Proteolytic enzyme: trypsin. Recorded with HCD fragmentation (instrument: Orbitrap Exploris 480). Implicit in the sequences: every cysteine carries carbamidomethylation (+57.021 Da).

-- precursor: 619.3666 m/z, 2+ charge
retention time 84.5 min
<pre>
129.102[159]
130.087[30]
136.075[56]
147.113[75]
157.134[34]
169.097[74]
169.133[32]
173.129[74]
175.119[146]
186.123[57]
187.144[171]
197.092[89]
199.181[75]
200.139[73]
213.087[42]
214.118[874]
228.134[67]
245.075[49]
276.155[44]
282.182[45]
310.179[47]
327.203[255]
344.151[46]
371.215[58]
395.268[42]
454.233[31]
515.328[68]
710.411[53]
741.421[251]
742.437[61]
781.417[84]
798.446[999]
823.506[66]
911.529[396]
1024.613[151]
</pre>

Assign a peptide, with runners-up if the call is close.
VNLIGPEQVIR - firm

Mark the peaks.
{"175.119": "y1", "186.123": "a2", "197.092": "b2-NH3", "200.139": "int. NL-CO", "214.118": "b2", "228.134": "int. NL", "310.179": "b3-NH3", "327.203": "b3", "371.215": "y6^2", "515.328": "y4", "741.421": "y6", "781.417": "y7-NH3", "798.446": "y7", "911.529": "y8", "1024.613": "y9"}

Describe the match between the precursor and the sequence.
With a calculated m/z of 619.3668, the error comes to -0.3 ppm.

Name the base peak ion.
Assignment for m/z 798.446: y7, i.e. the last 7 residues (GPEQVIR), charge 1+.

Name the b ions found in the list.
b2 and b3.

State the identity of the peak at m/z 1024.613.
m/z 1024.613 is identified as y9, representing the last 9 residues (LIGPEQVIR), charge 1+.